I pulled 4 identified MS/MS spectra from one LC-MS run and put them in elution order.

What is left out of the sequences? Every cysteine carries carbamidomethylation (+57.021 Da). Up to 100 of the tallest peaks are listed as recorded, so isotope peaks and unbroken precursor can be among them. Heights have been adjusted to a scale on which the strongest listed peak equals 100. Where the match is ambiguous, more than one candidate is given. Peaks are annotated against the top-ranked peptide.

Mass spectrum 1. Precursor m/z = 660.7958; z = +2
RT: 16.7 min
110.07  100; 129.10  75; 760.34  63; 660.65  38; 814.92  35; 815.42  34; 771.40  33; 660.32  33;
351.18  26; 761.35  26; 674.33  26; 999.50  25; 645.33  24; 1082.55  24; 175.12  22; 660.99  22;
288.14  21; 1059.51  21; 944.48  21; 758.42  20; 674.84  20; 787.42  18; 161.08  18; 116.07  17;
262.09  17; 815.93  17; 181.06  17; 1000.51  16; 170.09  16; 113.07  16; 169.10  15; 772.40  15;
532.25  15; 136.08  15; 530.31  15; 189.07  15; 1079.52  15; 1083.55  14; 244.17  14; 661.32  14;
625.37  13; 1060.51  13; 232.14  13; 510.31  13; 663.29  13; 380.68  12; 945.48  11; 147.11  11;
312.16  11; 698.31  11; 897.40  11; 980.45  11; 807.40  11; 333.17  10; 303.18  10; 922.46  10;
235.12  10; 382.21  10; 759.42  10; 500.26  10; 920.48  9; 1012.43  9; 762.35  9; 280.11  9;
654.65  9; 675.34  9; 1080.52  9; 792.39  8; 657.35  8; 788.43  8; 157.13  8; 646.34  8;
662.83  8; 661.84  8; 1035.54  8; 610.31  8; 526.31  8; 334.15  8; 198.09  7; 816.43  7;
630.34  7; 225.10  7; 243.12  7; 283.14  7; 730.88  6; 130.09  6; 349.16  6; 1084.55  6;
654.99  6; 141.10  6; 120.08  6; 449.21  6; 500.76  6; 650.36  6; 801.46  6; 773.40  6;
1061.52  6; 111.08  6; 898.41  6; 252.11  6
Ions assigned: 175.12 = y1+ +R | 303.18 = y2+ +Q | 530.31 = y4+ +NL | 645.33 = y5+ +D | 758.42 = y6+ +I | 944.48 = y8+ +GE | 1059.51 = y9+ +D | 262.09 = b2+ +NM[Oxidation] | 198.09 = b2-CH4SO+ | 646.34 = y5+ iso1 | 759.42 = y6+ iso1 | 945.48 = y8+ iso1 | 1060.51 = y9+ iso1 | 1061.52 = y9+ iso2
Plausible peptides:
#1 NM[Oxidation]DGEIDNLQR, very likely, 90%
Modified residues: oxidation on M2
Order taken from the database: N1-M2, G4-E5, N8-L9

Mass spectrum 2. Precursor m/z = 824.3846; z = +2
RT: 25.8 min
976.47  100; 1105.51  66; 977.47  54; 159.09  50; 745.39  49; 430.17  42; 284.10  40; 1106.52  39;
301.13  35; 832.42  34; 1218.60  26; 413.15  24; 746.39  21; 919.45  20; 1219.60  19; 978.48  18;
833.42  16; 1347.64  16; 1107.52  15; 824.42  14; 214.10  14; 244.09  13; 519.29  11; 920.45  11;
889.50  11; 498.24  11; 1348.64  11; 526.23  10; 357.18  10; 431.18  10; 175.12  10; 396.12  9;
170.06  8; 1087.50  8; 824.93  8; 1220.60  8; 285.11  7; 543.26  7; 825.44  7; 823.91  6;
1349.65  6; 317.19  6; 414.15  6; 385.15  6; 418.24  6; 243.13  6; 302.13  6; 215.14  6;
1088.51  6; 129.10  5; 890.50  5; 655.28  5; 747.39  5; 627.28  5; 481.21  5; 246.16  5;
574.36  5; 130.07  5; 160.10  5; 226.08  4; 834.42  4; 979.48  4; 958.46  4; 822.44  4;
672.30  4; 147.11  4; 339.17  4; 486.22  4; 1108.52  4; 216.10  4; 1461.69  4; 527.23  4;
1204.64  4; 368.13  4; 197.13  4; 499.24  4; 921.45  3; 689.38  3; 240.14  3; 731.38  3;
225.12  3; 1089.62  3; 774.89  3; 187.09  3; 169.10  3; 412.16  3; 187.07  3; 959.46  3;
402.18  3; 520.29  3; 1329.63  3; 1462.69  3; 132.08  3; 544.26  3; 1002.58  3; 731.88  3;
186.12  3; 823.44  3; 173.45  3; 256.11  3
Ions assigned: 175.12 = y1+ +R | 246.16 = y2+ +A | 317.19 = y3+ +A | 418.24 = y4+ +T | 519.29 = y5+ +T | 745.39 = y7+ +PE | 832.42 = y8+ +S | 919.45 = y9+ +S | 976.47 = y10+ +G | 1105.51 = y11+ +E | 1218.60 = y12+ +L | 1347.64 = y13+ +E | 1461.69 = y14+ +N | 301.13 = b2+ +WN | 430.17 = b3+ +E | 543.26 = b4+ +L | 672.30 = b5+ +E | 958.46 = y10-H2O+ | 1087.50 = y11-H2O+ | 1329.63 = y13-H2O+ | 284.10 = b2-NH3+ | 412.16 = b3-H2O+ | 413.15 = b3-NH3+ | 526.23 = b4-NH3+ | 655.28 = b5-NH3+ | 402.18 = a3+ | 187.07 = int(EG) | 215.14 = int(EL-CO) | 216.10 = int(NE-CO) | 225.12 = int(EL-H2O) | 226.08 = int(NE-H2O) | 243.13 = int(EL) | 244.09 = int(NE) | 339.17 = int(NEL-H2O) | 357.18 = int(NEL) | 486.22 = int(NELE) | 159.09 = W immonium | 160.10 = W immonium iso1 | 285.11 = b2-NH3+ iso1 | 302.13 = b2+ iso1 | 414.15 = b3-NH3+ iso1 | 431.18 = b3+ iso1 | 520.29 = y5+ iso1 | 527.23 = b4-NH3+ iso1 | 544.26 = b4+ iso1 | 746.39 = y7+ iso1 | 747.39 = y7+ iso2 | 833.42 = y8+ iso1 | 834.42 = y8+ iso2 | 920.45 = y9+ iso1 | 921.45 = y9+ iso2 | 959.46 = y10-H2O+ iso1 | 977.47 = y10+ iso1 | 978.48 = y10+ iso2 | 979.48 = y10+ iso3 | 1088.51 = y11-H2O+ iso1 | 1106.52 = y11+ iso1 | 1107.52 = y11+ iso2 | 1108.52 = y11+ iso3 | 1219.60 = y12+ iso1 | 1220.60 = y12+ iso2 | 1348.64 = y13+ iso1 | 1349.65 = y13+ iso2 | 1462.69 = y14+ iso1
Plausible peptides:
#1 WNELEGSSPETTAAR, near certain, 99%
Modified residues: none
Order taken from the database: P9-E10

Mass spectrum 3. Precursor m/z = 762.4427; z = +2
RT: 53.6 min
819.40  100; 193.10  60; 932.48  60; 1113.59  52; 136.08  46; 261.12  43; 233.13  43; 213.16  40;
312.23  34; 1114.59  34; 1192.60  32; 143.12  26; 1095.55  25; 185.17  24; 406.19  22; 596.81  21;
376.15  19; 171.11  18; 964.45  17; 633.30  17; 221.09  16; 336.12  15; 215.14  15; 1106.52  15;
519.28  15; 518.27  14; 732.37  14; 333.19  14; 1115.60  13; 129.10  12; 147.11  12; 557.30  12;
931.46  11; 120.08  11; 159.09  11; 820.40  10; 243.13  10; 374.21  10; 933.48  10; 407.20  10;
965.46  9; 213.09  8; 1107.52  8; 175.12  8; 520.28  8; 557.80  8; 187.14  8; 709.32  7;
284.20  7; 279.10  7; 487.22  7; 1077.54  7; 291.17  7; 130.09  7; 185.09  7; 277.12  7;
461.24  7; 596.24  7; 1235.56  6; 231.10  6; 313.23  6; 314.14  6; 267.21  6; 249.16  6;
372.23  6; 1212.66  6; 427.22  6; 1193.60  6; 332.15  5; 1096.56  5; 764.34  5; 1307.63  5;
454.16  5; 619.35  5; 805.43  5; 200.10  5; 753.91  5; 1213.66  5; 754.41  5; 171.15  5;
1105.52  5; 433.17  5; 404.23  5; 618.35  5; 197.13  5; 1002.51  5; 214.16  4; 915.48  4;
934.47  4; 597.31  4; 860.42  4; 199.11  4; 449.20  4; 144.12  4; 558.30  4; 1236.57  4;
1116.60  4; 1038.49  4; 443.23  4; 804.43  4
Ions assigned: 175.12 = y1+ +R | 1113.59 = y10+ | 557.30 = y10++ | 1212.66 = y11+ +V | 213.16 = b2+ +VL | 312.23 = b3+ +V | 185.17 = a2+ | 214.16 = b2+ iso1 | 313.23 = b3+ iso1 | 557.80 = y10++ iso1 | 558.30 = y10++ iso2 | 1114.59 = y10+ iso1 | 1115.60 = y10+ iso2 | 1116.60 = y10+ iso3 | 1213.66 = y11+ iso1
Plausible peptides:
#1 VLVVPTNEELAIAR, very likely, 90%
Modified residues: none
Order taken from the database: V1-L2, P5-A13

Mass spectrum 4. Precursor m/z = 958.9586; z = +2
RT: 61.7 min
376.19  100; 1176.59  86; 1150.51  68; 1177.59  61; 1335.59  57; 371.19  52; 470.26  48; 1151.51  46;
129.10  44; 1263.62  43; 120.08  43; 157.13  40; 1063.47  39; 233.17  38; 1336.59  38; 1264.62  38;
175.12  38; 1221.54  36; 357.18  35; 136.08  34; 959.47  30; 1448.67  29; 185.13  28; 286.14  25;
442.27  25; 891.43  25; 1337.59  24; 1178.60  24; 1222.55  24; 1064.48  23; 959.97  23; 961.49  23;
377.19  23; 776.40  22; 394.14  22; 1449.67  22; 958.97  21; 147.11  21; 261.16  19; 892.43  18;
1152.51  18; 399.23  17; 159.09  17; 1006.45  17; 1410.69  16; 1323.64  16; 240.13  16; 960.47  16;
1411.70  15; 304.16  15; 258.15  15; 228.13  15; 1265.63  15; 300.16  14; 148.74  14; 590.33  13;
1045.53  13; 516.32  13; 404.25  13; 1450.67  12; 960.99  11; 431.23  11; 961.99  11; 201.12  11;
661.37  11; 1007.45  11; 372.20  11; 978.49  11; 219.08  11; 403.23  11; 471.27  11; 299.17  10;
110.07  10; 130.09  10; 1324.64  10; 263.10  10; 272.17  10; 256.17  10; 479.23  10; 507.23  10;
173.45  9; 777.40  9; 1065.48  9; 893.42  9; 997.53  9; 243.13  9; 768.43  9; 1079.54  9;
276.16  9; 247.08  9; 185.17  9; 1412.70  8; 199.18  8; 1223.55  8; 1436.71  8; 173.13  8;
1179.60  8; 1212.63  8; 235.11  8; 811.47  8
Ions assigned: 147.11 = y1+ +K | 276.16 = y2+ +E | 404.25 = y3+ +K | 590.33 = y4+ +W | 661.37 = y5+ +A | 978.49 = y8+ +STE | 1079.54 = y9+ +T | 1176.59 = y10+ +P | 1263.62 = y11+ +S | 1410.69 = y12+ +F | 261.16 = b2+ +LF | 376.19 = b3+ +D | 507.23 = b4+ +M | 129.10 = y1-H2O+ | 130.09 = y1-NH3+ | 258.15 = y2-H2O+ | 233.17 = a2+ | 479.23 = a4+ | 958.97 = parent++ | 286.14 = int(SPT) | 394.14 = int(FDM) | 120.08 = F immonium | 159.09 = W immonium | 377.19 = b3+ iso1 | 959.47 = parent++ iso1 | 959.97 = parent++ iso2 | 960.47 = parent++ iso3 | 1177.59 = y10+ iso1 | 1178.60 = y10+ iso2 | 1179.60 = y10+ iso3 | 1264.62 = y11+ iso1 | 1265.63 = y11+ iso2 | 1411.70 = y12+ iso1 | 1412.70 = y12+ iso2
Plausible peptides:
#1 LFDMFSPTSTEAWKEK, near certain, 99%
Modified residues: none
Order taken from the database: L1-F2, S9-E11

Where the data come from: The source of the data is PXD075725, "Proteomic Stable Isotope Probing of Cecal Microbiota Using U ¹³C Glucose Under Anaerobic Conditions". Proteomic stable isotope probing was used to identify active members of mouse cecal microbiota that assimilate carbon from glucose. Cecal microbiota were incubated anaerobically in deoxygenated M9 medium with 100% U-13C glucose, and proteins were analysed by metaproteomics to measure 13C incorporation. Proteins extracted from anaerobic cultures, FASP trypsin digestion (30 kDa filters), desalted; 1 µg peptides on XSelect CSH C18 nanoLC, 90 min gradient, Orbitrap Fusion DDA, HCD MS2 at 30,000 resolution, 5 m/z isolation window. Proteolytic enzyme: trypsin. Measured on Orbitrap Fusion Lumos (HCD).